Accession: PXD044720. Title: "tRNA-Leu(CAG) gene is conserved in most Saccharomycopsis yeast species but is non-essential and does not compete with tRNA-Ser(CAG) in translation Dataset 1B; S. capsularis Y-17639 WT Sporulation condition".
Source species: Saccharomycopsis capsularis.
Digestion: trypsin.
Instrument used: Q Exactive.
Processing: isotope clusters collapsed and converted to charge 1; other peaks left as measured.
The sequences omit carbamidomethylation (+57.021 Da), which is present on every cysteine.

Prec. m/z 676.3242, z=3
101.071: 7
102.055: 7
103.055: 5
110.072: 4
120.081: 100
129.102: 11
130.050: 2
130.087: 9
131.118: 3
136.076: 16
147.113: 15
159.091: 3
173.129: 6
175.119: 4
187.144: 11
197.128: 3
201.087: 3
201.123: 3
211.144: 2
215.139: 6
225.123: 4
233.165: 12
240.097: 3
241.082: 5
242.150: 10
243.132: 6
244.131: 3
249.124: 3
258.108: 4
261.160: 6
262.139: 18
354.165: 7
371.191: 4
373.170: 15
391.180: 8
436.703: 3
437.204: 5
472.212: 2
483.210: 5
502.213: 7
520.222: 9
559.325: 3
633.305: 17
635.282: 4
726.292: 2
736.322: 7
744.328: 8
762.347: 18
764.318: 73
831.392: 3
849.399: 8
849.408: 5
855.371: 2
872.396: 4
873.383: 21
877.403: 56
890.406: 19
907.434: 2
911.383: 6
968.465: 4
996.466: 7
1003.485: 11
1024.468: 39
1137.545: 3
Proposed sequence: AERDYEIFLQELEEDK
Estimated probability: 99%
Other contenders: none
Modifications: none; Theoretical neutral mass: 2025.9531 Da; Mass error: -1.2 ppm; Explained intensity: 83%; Backbone bonds with an ion: 13 of 15; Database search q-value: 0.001; Observed mass: 2025.951 Da; Residues the ladder does not order: A1-E2, R3-D4
Fragment annotation:
120.08,immonium F
764.32,b(6)
877.40,b(7)
1024.47,b(8)
873.38,y(7)-17
890.41,y(7)
762.35,y(6)
262.14,y(2)
633.31,y(5)
136.08,immonium Y
373.17,y(3)-18
147.11,y(1)
233.17,int(IF-28)
129.10,y(1)-18
1003.49,y(8)
242.15,int(LQ)
520.22,y(4)
130.09,y(1)-17
391.18,y(3)
502.21,y(4)-18
101.07,immonium Q
736.32,a(6)
102.06,immonium E
215.14,int(EI-28)
261.16,int(IF)
243.13,int(EI)
849.41,a(7)
635.28,b(5)
258.11,int(QE)
872.40,y(7)-18
371.19,int(LQE)
225.12,int(EI-18)
244.13,y(2)-18
436.70,y(7)-18^2
240.10,int(QE-18)
201.09,b(2)
1137.55,b(9)
472.21,b(4)